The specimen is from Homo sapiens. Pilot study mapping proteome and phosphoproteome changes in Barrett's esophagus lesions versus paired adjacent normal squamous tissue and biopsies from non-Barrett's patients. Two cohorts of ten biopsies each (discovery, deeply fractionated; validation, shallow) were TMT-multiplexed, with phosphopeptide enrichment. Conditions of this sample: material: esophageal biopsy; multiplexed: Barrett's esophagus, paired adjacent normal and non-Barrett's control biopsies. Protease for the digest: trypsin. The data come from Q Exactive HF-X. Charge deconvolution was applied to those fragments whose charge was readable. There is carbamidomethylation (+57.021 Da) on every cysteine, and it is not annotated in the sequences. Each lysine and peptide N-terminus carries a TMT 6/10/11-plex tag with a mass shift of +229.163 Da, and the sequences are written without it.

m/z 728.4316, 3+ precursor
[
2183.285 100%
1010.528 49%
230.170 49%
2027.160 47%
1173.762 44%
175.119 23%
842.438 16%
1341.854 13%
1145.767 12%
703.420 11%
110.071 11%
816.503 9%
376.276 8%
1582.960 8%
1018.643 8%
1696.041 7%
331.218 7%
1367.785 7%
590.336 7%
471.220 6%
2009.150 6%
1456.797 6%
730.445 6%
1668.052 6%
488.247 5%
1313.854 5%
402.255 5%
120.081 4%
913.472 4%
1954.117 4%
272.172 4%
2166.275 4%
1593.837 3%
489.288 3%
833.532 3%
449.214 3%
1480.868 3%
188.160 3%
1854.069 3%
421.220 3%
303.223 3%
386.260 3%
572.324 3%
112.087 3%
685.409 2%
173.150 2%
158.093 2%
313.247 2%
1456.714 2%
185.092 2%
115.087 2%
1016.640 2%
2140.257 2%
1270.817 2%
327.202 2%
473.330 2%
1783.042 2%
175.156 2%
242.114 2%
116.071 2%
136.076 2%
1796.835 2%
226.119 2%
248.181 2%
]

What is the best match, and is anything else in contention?
TASTLLKPAPSGLPSER [confident]

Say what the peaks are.
2183.285: p, 1010.528: y10, 230.170: cleaved tag, 1173.762: b7, 175.119: y1, 842.438: y8, 1341.854: b9, 1145.767: a7, 703.420: b5, 816.503: b6, 1582.960: b12, 1696.041: b13, 331.218: b1, 1367.785: y11, 590.336: b4, 471.220: y4-NH3, 1668.052: a13, 488.247: y4, 1313.854: a9, 402.255: b2, 913.472: y9, 489.288: b3, 1480.868: y12, 303.223: a1, 572.324: b4-H2O, 112.087: immonium R-NH3, 685.409: b5-H2O, 158.093: y1-NH3, 185.092: int(PS), 1270.817: b8, 242.114: int(PSG)

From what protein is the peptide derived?
Integrator complex subunit 1 (INTS1, Q8N201), residues 41 to 57.

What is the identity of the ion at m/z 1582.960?
It is b12 at m/z 1582.960: the first 12 residues (TASTLLKPAPSG), charge 1+.